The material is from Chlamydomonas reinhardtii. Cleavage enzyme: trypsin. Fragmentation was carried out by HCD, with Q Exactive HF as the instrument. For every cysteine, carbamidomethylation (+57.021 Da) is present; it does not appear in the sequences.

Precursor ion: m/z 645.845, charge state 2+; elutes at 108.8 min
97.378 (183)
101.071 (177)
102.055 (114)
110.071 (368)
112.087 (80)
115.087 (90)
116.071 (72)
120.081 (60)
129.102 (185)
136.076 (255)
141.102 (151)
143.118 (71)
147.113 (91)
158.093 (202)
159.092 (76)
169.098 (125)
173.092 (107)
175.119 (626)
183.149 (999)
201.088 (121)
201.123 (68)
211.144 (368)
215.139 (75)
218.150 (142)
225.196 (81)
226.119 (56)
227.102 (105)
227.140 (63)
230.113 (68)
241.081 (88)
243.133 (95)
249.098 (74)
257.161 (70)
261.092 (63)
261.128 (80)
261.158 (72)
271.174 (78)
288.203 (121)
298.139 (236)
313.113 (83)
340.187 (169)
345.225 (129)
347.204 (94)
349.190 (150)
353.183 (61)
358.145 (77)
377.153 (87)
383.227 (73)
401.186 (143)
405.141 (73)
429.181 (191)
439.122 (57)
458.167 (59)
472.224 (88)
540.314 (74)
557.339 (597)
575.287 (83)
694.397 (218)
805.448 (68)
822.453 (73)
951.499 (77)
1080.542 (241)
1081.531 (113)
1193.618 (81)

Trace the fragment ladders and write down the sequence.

The precursor is at m/z 645.845, its charge is 2+, and its neutral mass is 1289.675 Da.

Take water plus a proton (19.018) as the start and read the y series from the C-terminus:
y1 175.119: +156.101 = R
y3 347.204: +172.085 = possibly A + T (order not shown)
y5 557.339: +210.135 = possibly L/I + P (order not shown)
y6 694.397: +137.058 = H
y7 822.453: +128.056 = Q
y8 951.499: +129.046 = E
y9 1080.542: +129.043 = E
y10 1193.618: +113.076 = L/I
From the final y ion to the full peptide (MH+): 97.06 = P

Stepping through the b ions from the N-terminus, beginning from a proton (1.007):
b2 211.144: +210.137 = possibly L/I + P (order not shown)
b3 340.187: +129.043 = E

Putting the steps together: PLEEQH<gap 210.135><gap 172.085>R. This is not a full sequence. L = Leu or Ile.

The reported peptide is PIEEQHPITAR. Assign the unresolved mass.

The gap of 210.135 is PI, calculated 210.137.
The gap of 172.085 is TA, calculated 172.085.
Its calculated mass is 1289.673 Da, and the precursor gives 1289.675.

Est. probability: 99%
Annotated peaks:
* 183.149 = a2
* 175.119 = y1
* 557.339 = y5
* 110.071 = immonium H
* 211.144 = b2
* 1080.542 = y9
* 694.397 = y6
* 158.093 = y1-NH3
* 101.071 = immonium Q
* 340.187 = b3
* 102.055 = immonium E
* 173.092 = internal TA
* 243.133 = internal IE
* 347.204 = y3
* 1193.618 = y10
* 112.087 = immonium R-NH3
* 951.499 = y8
* 215.139 = internal IT
* 540.314 = y5-NH3
* 383.227 = internal PITA
* 822.453 = y7